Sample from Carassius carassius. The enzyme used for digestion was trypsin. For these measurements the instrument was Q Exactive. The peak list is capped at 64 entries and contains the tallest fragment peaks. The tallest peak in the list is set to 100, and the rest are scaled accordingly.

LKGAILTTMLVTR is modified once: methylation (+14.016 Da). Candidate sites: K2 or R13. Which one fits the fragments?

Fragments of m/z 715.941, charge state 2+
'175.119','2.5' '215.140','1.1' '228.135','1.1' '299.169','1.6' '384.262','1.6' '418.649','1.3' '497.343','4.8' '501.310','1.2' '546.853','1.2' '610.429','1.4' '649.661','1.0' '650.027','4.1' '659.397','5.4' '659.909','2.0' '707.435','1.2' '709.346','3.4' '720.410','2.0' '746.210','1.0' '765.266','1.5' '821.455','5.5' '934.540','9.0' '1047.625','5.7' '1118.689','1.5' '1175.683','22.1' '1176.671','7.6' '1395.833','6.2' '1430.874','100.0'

Modification site K2, peptide LK[+14.0157]GAILTTMLVTR. y8 at 934.540, y9 at 1047.625 and y11 at 1175.683: consistent with K2, not with R13.

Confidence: very likely
Fragment assignments:
* 175.119 = y1
* 384.262 = b4
* 497.343 = b5
* 610.429 = b6
* 659.397 = y12++
* 707.435 = prec-NH3++
* 720.410 = y6
* 821.455 = y7
* 934.540 = y8
* 1047.625 = y9
* 1175.683 = y11
* 1430.874 = prec